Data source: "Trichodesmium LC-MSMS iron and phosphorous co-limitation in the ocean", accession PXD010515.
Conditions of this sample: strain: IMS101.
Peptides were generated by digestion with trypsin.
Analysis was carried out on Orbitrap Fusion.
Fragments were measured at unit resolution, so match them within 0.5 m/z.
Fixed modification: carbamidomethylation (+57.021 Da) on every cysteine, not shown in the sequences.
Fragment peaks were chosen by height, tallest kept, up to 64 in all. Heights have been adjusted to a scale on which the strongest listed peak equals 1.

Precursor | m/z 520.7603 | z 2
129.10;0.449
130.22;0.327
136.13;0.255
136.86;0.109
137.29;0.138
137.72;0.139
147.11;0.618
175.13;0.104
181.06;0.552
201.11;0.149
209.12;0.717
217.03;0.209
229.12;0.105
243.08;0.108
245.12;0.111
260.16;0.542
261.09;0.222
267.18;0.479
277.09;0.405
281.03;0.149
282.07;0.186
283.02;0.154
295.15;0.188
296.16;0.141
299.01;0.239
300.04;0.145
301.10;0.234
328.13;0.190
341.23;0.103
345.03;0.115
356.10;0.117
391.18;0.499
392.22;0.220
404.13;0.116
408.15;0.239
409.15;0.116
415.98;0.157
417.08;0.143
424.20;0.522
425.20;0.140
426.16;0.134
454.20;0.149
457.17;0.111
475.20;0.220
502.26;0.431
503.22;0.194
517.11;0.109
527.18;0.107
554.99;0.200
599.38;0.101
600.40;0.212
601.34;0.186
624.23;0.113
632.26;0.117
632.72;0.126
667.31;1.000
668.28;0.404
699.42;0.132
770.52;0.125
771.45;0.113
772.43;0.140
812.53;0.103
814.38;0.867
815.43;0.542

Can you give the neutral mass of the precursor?
1039.506 Da, where the mass equals 2 times (m/z − 1.00728).

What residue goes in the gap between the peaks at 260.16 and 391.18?
The peaks are 131.02 apart, matching methionine (M) with residue mass 131.04.

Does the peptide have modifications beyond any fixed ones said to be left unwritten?
No, there is none to report.

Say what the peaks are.
* 147.11 = y1+ +K
* 260.16 = y2+ +L
* 391.18 = y3+ +M
* 667.31 = y5+ +FE
* 814.38 = y6+ +F
* 129.10 = y1-H2O+
* 209.12 = b2-H2O+
* 356.10 = b3-H2O+
* 632.26 = b5-H2O+
* 668.28 = y5+ isotope
* 815.43 = y6+ isotope

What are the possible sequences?
EPFFEMLK
Confidence in the match: 99%